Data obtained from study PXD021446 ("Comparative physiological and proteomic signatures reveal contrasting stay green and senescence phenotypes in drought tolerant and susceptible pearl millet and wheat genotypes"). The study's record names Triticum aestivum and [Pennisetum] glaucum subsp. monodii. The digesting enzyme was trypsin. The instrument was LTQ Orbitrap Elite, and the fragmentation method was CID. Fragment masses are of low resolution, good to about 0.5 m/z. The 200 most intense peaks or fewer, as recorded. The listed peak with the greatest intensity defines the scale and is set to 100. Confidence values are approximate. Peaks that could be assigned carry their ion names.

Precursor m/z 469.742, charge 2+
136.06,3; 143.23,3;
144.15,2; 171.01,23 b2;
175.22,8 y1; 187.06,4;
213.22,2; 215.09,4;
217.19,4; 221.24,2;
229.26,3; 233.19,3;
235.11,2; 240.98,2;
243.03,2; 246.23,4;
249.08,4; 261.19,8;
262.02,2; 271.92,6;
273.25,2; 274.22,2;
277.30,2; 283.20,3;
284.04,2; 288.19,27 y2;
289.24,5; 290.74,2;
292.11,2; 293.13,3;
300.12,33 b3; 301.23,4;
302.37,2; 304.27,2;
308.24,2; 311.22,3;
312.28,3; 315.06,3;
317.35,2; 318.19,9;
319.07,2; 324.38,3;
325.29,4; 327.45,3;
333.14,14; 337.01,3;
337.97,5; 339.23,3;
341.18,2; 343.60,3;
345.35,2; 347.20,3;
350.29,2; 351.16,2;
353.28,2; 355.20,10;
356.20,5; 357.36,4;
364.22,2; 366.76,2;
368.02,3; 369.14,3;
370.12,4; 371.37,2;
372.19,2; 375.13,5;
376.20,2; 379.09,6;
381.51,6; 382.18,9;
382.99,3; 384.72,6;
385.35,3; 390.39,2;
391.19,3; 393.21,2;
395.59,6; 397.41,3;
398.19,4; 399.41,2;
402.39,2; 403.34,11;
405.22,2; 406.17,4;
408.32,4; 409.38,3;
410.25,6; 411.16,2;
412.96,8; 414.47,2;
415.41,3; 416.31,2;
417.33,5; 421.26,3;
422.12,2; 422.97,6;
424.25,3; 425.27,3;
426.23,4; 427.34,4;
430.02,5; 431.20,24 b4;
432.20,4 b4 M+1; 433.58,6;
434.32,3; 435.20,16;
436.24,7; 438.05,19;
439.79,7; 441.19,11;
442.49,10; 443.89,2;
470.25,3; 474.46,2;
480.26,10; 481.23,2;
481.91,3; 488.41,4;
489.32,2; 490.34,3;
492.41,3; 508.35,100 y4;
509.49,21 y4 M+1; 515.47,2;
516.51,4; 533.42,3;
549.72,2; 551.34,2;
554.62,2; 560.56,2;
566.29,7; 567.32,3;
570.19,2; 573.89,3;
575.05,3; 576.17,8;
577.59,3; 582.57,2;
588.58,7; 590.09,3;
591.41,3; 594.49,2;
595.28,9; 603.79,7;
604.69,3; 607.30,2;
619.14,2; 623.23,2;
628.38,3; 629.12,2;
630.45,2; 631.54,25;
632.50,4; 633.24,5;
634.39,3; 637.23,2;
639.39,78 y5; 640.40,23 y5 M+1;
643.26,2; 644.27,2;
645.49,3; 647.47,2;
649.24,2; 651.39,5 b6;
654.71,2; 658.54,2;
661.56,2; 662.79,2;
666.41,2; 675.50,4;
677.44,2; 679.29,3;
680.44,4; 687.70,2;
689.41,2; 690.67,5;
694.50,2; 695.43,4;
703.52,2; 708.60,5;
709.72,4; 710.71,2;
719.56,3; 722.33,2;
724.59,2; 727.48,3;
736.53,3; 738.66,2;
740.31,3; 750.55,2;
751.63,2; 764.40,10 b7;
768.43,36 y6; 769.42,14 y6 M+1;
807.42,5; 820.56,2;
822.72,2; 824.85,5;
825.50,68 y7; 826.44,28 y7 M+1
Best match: IGEMGYIR
Probability correct: 0.99
Next best: none
Modifications: none
Molecular formula: C41H67N11O12S
Theoretical neutral mass: 937.4691 Da
Residues the ladder does not order: G5-Y6